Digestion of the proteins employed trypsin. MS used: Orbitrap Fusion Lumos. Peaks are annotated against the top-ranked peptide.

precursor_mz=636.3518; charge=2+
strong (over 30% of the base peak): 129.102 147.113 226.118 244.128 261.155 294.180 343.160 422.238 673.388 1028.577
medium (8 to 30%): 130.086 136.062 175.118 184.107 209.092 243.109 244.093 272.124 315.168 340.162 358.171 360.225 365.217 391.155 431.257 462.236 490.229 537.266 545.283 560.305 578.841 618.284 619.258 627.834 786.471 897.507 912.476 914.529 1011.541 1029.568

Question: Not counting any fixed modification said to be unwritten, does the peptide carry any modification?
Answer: Negative.

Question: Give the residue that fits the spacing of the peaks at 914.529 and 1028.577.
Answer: With a residue mass of 114.043, asparagine (N) matches the gap of 114.048.

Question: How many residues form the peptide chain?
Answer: 11 residues.

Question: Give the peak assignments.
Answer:
ion	m/z
y1-H2O	129.102
b2-H2O	226.118
y2	261.155
b2	244.128
y6	673.388
y1	147.113
y9	1028.577
y4	431.257
y7	786.471
y8	914.529
y3	360.225
parent-NH3²⁺	627.834
y5	560.305
y1-NH3	130.086
b9	1011.541
b3	358.171
y8-NH3	897.507
b3-H2O	340.162
b8	912.476
y10²⁺	578.841
internal-NQ	243.109

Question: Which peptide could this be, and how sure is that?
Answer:
1. DKNQLLEAVNK: 99%